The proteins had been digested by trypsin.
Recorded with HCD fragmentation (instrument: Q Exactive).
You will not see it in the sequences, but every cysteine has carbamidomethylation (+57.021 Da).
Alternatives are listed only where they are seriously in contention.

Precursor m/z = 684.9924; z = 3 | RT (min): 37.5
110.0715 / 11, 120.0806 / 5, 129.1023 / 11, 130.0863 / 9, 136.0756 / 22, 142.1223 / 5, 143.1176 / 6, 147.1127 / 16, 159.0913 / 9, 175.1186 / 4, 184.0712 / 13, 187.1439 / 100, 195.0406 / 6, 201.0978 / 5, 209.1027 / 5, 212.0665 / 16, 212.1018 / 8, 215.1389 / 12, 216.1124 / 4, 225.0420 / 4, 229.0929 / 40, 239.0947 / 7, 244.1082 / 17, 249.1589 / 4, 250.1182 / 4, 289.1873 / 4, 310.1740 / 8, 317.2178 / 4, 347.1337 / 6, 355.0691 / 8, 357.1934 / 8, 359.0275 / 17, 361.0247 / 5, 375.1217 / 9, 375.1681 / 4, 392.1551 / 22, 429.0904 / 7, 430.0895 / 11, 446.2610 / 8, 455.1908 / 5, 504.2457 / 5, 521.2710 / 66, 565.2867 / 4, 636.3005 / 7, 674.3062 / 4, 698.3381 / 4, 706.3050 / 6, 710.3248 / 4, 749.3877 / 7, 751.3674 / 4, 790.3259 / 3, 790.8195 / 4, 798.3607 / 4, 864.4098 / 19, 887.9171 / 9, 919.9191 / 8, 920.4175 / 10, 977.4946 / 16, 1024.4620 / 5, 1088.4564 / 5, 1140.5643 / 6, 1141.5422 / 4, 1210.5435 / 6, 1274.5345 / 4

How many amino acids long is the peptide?
It contains 17 residues.

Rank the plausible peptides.
  TIGWIAHWNEM(ox)HDEGIK (0.99)

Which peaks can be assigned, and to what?
ion	m/z
Imm-H	110.0715
y1-18	129.1023
y1-17	130.0863
y1	147.1127
Imm-W	159.0913
a2	187.1439
b2	215.1389
y3	317.2178
internal IGW	357.1934
y4	446.2610
y11-64(2+)	674.3062
y6	698.3381
y11(2+)	706.3050
y13(2+)	798.3607
y15-64(2+)	887.9171
y15(2+)	919.9191
y15(2+)+i	920.4175
y9-64	1024.4620
y9	1088.4564
y10-64	1210.5435
y10	1274.5345

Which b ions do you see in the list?
b2.

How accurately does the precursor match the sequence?
The m/z should be 684.9914 in theory, so the error is +1.5 ppm.